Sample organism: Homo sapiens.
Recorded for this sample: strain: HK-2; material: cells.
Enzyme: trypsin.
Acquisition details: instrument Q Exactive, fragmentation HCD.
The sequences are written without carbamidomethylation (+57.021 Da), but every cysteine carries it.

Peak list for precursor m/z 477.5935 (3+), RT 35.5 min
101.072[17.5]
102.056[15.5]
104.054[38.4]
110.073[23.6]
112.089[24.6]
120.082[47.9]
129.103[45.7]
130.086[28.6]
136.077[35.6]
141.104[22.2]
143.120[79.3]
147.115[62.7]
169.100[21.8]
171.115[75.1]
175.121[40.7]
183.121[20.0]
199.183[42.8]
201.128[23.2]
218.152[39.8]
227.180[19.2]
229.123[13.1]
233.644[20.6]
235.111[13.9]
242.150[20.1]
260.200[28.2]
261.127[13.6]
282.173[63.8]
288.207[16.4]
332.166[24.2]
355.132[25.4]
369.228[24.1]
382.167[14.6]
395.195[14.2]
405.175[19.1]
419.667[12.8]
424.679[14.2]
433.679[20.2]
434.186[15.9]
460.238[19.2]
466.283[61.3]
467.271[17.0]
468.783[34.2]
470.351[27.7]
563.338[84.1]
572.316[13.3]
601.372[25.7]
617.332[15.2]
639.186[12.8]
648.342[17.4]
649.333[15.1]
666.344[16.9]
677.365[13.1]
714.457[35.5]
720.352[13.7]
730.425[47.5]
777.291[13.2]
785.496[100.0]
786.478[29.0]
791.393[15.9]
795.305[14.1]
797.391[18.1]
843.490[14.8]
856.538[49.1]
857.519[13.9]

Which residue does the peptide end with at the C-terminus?
R, that is, arginine.

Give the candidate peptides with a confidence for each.
APPAELSMAPPPPR
P(correct): 99%
Close rivals: nothing close

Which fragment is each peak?
102.06 immonium E; 104.05 immonium M; 112.09 immonium R-NH3; 141.10 a2; 169.10 b2; 175.12 y1; 233.64 y4++; 282.17 y5++; 332.17 internal LSM; 369.23 y3; 395.20 internal PPAE; 466.28 y4; 563.34 y5; 648.34 b7-H2O; 666.34 b7; 797.39 b8